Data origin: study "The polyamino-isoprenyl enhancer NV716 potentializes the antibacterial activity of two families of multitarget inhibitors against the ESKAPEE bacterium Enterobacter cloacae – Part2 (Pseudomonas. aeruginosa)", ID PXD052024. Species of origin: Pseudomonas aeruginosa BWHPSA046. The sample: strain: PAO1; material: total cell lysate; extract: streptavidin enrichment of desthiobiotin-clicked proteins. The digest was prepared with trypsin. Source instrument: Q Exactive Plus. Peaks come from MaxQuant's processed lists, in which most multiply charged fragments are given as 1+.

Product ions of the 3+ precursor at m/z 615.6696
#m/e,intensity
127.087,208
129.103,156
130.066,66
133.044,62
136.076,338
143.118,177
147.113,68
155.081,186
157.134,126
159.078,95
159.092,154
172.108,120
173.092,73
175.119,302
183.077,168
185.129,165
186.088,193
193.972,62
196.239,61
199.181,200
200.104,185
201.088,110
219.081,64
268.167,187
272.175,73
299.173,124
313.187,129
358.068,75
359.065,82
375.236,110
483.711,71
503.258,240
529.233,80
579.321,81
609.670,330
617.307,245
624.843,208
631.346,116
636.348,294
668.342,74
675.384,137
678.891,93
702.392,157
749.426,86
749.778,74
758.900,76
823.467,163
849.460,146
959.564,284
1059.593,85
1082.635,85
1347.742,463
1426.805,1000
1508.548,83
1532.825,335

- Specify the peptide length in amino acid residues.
  A total of 18 residues.

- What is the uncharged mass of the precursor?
  1843.987 Da, obtained as 3 × (m/z − 1.00728).

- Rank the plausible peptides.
  - QAIGQVAQSLFAKGAAER (0.99)

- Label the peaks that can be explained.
  172.11 = a2, 175.12 = y1, 183.08 = b2-17, 200.10 = b2, 299.17 = internal-IGQ, 313.19 = b3, 503.26 = y5, 579.32 = b6-18, 609.67 = prec-18^3, 624.84 = y12^2, 702.39 = y7, 823.47 = y16^2, 849.46 = y8, 1347.74 = y13, 1532.83 = y15

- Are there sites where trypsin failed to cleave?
  Missed sites: 1, after K13.

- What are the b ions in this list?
  b2 and b3.

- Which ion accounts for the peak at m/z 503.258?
  The identity of the m/z 503.258 peak is y5: the last 5 residues (GAAER), charge 1+.

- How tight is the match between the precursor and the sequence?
  From the calculated m/z, 615.6708, an error of -1.9 ppm follows.